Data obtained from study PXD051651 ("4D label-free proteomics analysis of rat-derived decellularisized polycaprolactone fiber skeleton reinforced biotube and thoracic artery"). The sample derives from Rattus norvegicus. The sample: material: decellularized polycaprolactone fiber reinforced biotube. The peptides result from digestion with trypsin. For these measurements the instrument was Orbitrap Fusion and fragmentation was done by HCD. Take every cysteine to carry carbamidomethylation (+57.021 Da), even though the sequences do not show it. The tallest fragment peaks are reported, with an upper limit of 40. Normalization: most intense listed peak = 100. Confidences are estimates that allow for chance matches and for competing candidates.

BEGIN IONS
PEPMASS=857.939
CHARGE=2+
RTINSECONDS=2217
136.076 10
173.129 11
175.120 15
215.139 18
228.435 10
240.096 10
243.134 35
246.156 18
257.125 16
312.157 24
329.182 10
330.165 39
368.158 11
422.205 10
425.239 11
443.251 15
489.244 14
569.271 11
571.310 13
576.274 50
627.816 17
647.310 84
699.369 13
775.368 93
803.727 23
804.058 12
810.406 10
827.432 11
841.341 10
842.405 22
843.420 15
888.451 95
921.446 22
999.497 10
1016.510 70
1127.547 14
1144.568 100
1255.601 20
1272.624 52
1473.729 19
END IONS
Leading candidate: LESLQQQLQASNEAR 0.99
PTMs: none; Cleavages seen: 12 of 14; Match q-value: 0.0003; Measured neutral mass: 1713.863 Da; Order taken from the database: L1-E2, N12-E13
Interpreted peaks:
175.12	y1
215.14	a2
243.13	b2
246.16	y2
257.13	internal-QQ
312.16	b3-H2O
329.18	internal-SLQ
330.17	b3
425.24	b4-H2O
443.25	b4
489.24	y4
571.31	b5
576.27	y5
627.82	y11-H2O++
647.31	y6
699.37	b6
775.37	y7
810.41	b7-NH3
827.43	b7
888.45	y8
999.50	y9-NH3
1016.51	y9
1127.55	y10-NH3
1144.57	y10
1255.60	y11-NH3
1272.62	y11